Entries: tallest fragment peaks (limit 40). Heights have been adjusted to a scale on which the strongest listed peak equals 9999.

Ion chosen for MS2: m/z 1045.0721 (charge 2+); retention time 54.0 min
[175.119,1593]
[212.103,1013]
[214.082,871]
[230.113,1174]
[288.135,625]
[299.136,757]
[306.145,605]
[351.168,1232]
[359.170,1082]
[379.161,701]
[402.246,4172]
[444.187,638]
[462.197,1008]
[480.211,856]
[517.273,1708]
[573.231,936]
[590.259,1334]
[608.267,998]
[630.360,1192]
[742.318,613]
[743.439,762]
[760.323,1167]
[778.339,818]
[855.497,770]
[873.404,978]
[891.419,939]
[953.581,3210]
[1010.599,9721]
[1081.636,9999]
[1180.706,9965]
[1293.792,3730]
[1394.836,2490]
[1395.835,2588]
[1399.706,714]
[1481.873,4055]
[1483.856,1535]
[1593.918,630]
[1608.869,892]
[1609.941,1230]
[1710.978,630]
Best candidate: SSGFTQSTIVAGPLLLDLNR 99%
Modified residues: none
Precursor mass error: +3.9 ppm
Explained intensity: 87%
What each peak is: 175.119 [y1], 212.103 [int TQ-H2O], 214.082 [b3-H2O], 230.113 [int TQ], 288.135 [int GFT-H2O], 306.145 [int GFT], 351.168 [a4], 379.161 [b4], 402.246 [y3], 462.197 [b5-H2O], 480.211 [b5], 517.273 [y4], 590.259 [b6-H2O], 608.267 [b6], 630.360 [y5], 743.439 [y6], 778.339 [b8-H2O], 891.419 [b9-H2O], 953.581 [y8], 1010.599 [y9], 1081.636 [y10], 1180.706 [y11], 1293.792 [y12], 1394.836 [y13], 1395.835 [y13 isotope], 1481.873 [y14], 1609.941 [y15], 1710.978 [y16]

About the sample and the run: Protein cleavage by trypsin. The instrument in this experiment was Q Exactive.